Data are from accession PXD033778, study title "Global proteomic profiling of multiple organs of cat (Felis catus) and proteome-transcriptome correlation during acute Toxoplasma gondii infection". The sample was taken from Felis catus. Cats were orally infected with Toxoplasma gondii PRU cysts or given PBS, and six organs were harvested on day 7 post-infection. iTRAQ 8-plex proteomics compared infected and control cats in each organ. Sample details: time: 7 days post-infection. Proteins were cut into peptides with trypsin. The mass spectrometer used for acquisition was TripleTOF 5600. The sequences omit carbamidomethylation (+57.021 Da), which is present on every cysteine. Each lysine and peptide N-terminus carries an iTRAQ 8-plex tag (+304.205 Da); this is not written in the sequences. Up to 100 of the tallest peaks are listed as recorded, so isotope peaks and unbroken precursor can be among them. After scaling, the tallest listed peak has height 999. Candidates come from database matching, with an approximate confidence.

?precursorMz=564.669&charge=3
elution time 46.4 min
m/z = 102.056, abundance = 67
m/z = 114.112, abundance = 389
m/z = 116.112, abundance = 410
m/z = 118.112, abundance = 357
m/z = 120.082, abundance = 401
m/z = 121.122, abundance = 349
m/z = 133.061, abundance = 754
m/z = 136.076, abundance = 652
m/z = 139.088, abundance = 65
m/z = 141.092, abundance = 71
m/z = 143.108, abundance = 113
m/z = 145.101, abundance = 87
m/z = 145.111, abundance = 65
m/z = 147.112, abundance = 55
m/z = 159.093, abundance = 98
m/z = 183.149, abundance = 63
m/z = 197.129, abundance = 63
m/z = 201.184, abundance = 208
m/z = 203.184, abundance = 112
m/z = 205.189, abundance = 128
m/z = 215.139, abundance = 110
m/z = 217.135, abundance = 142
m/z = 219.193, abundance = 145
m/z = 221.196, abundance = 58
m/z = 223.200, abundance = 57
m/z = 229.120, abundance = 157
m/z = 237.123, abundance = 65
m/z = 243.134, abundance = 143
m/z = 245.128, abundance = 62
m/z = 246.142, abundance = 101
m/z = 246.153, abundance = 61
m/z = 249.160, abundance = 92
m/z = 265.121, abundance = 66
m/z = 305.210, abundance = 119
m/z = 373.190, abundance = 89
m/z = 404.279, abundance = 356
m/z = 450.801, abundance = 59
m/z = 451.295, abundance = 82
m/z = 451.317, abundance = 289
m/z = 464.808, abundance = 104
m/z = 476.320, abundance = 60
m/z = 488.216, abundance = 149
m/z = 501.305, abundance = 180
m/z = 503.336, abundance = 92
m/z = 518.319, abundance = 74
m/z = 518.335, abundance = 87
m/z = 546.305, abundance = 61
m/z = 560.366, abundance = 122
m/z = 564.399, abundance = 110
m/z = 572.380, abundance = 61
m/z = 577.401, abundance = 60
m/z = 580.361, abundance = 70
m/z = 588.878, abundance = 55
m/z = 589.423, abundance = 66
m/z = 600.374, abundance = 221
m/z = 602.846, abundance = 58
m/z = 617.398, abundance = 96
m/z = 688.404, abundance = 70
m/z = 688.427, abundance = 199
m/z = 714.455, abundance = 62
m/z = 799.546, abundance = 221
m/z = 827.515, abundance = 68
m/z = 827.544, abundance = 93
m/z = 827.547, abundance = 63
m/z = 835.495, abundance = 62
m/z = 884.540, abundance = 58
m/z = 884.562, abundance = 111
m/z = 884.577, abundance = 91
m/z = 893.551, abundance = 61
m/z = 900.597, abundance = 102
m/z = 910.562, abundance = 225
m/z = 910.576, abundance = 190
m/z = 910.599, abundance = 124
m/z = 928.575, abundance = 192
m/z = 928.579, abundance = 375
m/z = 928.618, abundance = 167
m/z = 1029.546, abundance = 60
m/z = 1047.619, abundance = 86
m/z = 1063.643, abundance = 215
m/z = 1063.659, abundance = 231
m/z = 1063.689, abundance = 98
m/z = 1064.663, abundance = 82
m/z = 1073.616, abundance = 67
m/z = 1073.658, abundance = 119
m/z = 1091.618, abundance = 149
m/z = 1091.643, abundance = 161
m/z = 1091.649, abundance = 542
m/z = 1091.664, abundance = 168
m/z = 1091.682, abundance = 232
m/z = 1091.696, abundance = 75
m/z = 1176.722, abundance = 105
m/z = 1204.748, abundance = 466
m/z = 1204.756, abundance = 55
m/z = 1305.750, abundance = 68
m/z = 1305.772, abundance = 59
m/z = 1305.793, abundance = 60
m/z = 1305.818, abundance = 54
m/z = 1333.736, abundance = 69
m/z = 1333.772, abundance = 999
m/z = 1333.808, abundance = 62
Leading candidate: GRVPITYLELLN
Confidence: confident
Also possible: none
Molecular formula: C71[13C]7H130N19[15N]O21
Calculated mass: 1690.9925 Da
Matched intensity: 49%
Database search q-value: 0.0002
Protein match: Endophilin-B1 (SH3GLB1, A0ABI7YU88)
Position in protein: 390-401
Protein's organism: Felis catus
Observed mass: 1690.985 Da
Residues whose order the peaks leave open: G1-R2
Peaks accounted for: 102.056 [E immonium], 114.112 [reporter ion], 116.112 [reporter ion], 118.112 [reporter ion], 121.122 [reporter ion], 133.061 [y1], 136.076 [Y immonium], 229.120 [y2-NH3], 246.142 [y2], 305.210 [whole tag], 501.305 [b2-NH3], 518.335 [b2], 600.374 [b3-NH3], 617.398 [b3], 714.455 [b4], 799.546 [a5], 827.544 [b5], 900.597 [a6], 910.576 [b6-H2O], 928.579 [b6], 1063.659 [a7], 1064.663 [a7 isotope], 1073.658 [b7-H2O], 1091.649 [b7], 1204.748 [b8], 1305.772 [a9], 1333.772 [b9]